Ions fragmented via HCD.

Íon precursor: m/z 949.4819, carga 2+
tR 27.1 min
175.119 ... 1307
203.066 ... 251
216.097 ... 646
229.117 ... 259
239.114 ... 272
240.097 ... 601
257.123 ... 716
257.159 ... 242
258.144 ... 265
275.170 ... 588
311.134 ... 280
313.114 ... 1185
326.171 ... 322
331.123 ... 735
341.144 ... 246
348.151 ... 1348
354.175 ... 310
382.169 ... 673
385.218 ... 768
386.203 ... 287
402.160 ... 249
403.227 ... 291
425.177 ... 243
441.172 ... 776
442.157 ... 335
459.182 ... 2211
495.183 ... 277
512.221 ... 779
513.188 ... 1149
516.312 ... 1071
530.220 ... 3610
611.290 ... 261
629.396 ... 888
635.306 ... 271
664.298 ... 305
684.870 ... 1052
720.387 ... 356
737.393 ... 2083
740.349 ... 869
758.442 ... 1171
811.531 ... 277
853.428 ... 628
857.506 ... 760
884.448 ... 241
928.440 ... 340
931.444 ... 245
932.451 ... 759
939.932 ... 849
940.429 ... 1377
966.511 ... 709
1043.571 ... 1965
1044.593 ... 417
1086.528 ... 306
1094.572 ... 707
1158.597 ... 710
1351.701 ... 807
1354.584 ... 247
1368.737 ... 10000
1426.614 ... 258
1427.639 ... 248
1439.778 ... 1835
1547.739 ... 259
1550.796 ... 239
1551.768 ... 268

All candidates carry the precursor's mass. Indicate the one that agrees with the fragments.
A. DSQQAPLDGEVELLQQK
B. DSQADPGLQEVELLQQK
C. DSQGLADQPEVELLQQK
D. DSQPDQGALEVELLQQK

A - DSQQAPLDGEVELLQQK. b and y ion matches: 17 for A, 9 for B, 8 for C and 8 for D.

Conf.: very strong, 99%
Fragment annotation:
m/z 275.17: y2
m/z 403.23: y3
m/z 516.31: y4
m/z 629.40: y5
m/z 758.44: y6
m/z 857.51: y7
m/z 1043.57: y9
m/z 1158.60: y10
m/z 1368.74: y12
m/z 684.87: y12^2
m/z 1439.78: y13
m/z 720.39: y13^2
m/z 203.07: b2
m/z 331.12: b3
m/z 459.18: b4
m/z 530.22: b5
m/z 740.35: b7
m/z 257.16: y2-H2O
m/z 258.14: y2-NH3
m/z 385.22: y3-H2O
m/z 386.20: y3-NH3
m/z 1351.70: y12-NH3
m/z 1550.80: y14-NH3
m/z 313.11: b3-H2O
m/z 441.17: b4-H2O
m/z 442.16: b4-NH3
m/z 513.19: b5-NH3
m/z 216.10: int SQ
m/z 229.12: int LD
m/z 257.12: int QQ
m/z 326.17: int PLD